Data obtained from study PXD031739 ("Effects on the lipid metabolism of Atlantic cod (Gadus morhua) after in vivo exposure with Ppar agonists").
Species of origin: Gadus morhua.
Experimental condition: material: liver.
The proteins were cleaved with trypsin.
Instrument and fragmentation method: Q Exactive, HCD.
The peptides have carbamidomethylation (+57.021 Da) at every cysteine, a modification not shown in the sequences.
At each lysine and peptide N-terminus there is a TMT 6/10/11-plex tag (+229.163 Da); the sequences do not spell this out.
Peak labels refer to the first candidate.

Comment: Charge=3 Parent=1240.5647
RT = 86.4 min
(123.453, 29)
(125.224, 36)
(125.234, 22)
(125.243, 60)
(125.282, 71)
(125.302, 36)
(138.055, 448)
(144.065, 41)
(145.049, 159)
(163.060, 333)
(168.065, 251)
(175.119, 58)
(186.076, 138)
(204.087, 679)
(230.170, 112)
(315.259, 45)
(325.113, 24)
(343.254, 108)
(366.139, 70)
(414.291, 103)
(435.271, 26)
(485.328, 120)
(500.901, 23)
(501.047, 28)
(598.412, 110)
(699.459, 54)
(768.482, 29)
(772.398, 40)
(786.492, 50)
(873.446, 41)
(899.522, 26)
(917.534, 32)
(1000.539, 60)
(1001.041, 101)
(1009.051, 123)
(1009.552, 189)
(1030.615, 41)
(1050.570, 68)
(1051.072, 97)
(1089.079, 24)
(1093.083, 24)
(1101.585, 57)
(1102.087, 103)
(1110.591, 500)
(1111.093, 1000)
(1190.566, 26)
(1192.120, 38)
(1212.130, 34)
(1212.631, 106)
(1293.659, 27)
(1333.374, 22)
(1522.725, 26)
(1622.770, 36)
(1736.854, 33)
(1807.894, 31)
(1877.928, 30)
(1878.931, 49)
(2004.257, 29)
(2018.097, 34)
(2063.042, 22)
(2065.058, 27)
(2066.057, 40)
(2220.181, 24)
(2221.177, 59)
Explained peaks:
mz,ion
175.119,y1 +R
435.271,y3 +FL
772.398,y6 +SSY
873.446,y7 +T
343.254,b1 +L
414.291,b2 +A
485.328,b3 +A
598.412,b4 +L
699.459,b5 +T
786.492,b6 +S
917.534,b7 +M
1030.615,b8 +L
768.482,b6-H2O
899.522,b7-H2O
315.259,a1
138.055,oxonium HexNAc fragment
144.065,oxonium HexNAc fragment
168.065,oxonium HexNAc-2H2O
186.076,oxonium HexNAc-H2O
204.087,oxonium HexNAc
366.139,oxonium HexHexNAc
1009.051,Y0 2+
1110.591,Y1 2+
1212.130,Y2 2+
2220.181,Y1
230.170,tag ion
1009.552,Y0 2+ M+1
1111.093,Y1 2+ M+1
2221.177,Y1 M+1
Call: LAALTSMLN[+1702.5813]TSSYFLR
Confidence: strong
Chemical formula: C152[13C]4H256N23[15N]O76S
Calculated monoisotopic mass: 3718.6730 Da
Bond coverage: 12 of 15
From protein: Hypoxia up-regulated protein 1 (hyou1, A0A8C5FM03)
Position in protein: 824-839
Organism: Gadus morhua